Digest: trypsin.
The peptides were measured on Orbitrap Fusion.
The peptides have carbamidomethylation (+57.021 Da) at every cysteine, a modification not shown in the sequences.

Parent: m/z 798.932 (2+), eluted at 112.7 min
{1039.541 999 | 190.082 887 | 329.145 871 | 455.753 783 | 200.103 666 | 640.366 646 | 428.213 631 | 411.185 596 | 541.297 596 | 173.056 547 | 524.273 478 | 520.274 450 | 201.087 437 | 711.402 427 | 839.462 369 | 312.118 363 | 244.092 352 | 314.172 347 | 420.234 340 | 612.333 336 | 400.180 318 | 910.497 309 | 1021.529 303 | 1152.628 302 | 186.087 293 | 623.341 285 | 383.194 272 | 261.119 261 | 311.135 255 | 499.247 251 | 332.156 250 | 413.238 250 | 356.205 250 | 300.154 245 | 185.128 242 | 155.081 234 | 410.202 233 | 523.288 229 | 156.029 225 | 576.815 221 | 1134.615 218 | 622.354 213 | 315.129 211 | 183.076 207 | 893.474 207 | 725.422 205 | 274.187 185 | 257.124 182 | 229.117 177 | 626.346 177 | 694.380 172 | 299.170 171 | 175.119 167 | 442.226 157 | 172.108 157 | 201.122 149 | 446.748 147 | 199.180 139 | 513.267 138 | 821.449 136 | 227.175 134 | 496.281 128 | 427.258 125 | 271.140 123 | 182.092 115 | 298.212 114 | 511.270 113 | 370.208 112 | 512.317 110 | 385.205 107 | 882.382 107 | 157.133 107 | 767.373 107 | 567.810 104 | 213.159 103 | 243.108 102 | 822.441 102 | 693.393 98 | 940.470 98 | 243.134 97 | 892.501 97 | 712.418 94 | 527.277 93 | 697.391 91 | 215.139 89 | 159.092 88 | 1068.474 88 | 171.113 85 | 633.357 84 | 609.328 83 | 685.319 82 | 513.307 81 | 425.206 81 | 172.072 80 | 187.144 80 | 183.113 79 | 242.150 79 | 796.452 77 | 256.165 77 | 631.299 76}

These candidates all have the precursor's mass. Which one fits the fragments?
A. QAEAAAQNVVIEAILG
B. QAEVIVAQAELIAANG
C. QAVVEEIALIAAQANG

B

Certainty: 99%
Fragment annotation: 157.133: internal IA-CO | 171.113: internal VA | 172.072: y2-H2O | 172.108: a2 | 173.056: y2-NH3 | 182.092: b2-H2O | 183.076: b2-NH3 | 185.128: internal IA | 186.087: internal AN | 190.082: y2 | 199.180: internal LI-CO | 200.103: b2 | 201.087: internal AE | 201.122: internal EV-CO | 213.159: internal VI | 215.139: internal EL-CO | 227.175: internal LI | 229.117: internal EV | 243.108: y3-H2O | 243.134: internal EL | 244.092: y3-NH3 | 256.165: internal IAA | 257.124: internal AAN | 261.119: y3 | 271.140: internal AQA | 298.212: internal LIA | 299.170: internal VAQ | 300.154: internal AEV | 311.135: b3-H2O | 312.118: b3-NH3 | 314.172: internal AEL | 315.129: y4-NH3 | 329.145: b3 | 332.156: y4 | 370.208: internal VAQA | 400.180: internal AQAE | 410.202: b4-H2O | 411.185: b4-NH3 | 413.238: internal AEVI | 428.213: b4 | 442.226: internal QAEL | 523.288: b5-H2O | 524.273: b5-NH3 | 541.297: b5 | 622.354: b6-H2O | 623.341: b6-NH3 | 640.366: b6 | 693.393: b7-H2O | 694.380: b7-NH3 | 711.402: b7 | 821.449: b8-H2O | 822.441: b8-NH3 | 839.462: b8 | 893.474: b9-NH3 | 910.497: b9 | 940.470: y10-NH3 | 1021.529: b10-H2O | 1039.541: b10 | 1134.615: b11-H2O | 1152.628: b11